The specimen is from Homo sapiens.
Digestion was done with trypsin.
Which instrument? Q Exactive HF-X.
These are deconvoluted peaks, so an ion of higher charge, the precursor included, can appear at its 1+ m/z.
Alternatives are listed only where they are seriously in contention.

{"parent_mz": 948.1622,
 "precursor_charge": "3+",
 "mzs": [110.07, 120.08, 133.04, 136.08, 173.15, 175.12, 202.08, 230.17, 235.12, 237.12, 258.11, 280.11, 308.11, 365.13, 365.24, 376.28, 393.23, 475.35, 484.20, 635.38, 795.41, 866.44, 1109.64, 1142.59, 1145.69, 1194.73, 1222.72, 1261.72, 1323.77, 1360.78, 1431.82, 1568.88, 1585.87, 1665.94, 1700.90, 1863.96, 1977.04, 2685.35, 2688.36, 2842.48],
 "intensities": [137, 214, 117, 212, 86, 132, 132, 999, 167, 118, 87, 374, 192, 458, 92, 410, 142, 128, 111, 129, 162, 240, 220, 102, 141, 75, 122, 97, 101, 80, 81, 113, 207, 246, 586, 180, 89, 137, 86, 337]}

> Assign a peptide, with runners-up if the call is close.
[TMT6plex]-YSTNGK[TMT6plex]ITFDDYIAC[Carbamidomethyl]C[Carbamidomethyl]VK[TMT6plex]
Confidence: 0.99

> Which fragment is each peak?
376.28 (y1), 475.35 (y2), 635.38 (y3), 795.41 (y4), 866.44 (y5), 1142.59 (y7), 393.23 (b1), 1109.64 (b6), 1222.72 (b7), 1323.77 (b8), 1585.87 (b10), 1700.90 (b11), 1863.96 (b12), 1977.04 (b13), 365.24 (a1), 1194.73 (a7), 2842.48 (p), 120.08 (immonium F), 133.04 (immonium C(cam)), 136.08 (immonium Y), 230.17 (cleaved tag)

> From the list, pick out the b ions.
b1, b6, b7, b8, b10, b11, b12 and b13.

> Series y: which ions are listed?
y1, y2, y3, y4, y5 and y7.

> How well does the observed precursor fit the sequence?
That is an error of -0.1 ppm, since the calculated m/z is 948.1623.

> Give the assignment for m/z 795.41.
The peak at m/z 795.41 is y4: the last 4 residues (CCVK), charge 1+.